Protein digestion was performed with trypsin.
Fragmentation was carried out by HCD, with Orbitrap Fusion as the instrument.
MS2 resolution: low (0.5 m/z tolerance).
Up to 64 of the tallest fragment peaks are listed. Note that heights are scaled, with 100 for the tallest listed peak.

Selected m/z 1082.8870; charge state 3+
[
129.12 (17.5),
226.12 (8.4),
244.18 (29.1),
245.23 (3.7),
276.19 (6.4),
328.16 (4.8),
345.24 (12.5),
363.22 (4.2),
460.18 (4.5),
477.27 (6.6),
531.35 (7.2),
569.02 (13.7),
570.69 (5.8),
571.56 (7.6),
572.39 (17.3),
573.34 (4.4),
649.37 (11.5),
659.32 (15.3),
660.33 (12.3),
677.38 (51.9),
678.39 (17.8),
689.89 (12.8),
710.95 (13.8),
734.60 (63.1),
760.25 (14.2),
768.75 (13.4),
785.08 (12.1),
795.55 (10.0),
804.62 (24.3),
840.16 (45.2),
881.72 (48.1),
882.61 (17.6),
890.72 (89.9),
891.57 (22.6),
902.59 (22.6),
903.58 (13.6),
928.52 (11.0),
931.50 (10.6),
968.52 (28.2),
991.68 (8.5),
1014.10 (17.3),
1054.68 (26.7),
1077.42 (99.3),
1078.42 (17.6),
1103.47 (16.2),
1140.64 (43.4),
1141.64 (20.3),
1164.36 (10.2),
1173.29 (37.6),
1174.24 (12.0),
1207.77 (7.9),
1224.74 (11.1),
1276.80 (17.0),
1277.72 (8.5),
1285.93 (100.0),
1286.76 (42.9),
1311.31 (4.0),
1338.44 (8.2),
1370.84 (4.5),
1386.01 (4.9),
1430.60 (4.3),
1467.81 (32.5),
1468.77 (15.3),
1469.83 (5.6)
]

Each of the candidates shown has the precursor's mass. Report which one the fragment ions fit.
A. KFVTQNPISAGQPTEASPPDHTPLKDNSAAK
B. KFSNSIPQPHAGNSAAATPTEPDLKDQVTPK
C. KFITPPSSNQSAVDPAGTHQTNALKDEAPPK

Choice B, KFSNSIPQPHAGNSAAATPTEPDLKDQVTPK. b and y ions matched in the spectrum: 6 for A, 28 for B and 6 for C.

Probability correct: 99%
Peaks accounted for: y1-H2O (129.12); y2-H2O (226.12); y2 (244.18); b2 (276.19); y3-NH3 (328.16); y3 (345.24); b3 (363.22); b4-NH3 (460.18); b4 (477.27); b10 2+ (569.02); y5 (572.39); y5 isotope (573.34); a6 (649.37); b6-H2O (659.32); b6 (677.38); b6 isotope (678.39); b13 2+ (689.89); y13 2+ (734.60); y14 2+ (785.08); b16-H2O 2+ (795.55); b16 2+ (804.62); b17 2+ (840.16); b18-H2O 2+ (881.72); b18 2+ (890.72); b8 (902.59); b8 isotope (903.58); y8 (928.52); b28 3+ (968.52); y10 (1140.64); y10 isotope (1141.64); y23-H2O 2+ (1164.36); y23 2+ (1173.29); y25-H2O 2+ (1276.80); y25 2+ (1285.93); b26 2+ (1338.44); y12 (1370.84); y27 2+ (1386.01); y13 (1467.81); y13 isotope (1468.77)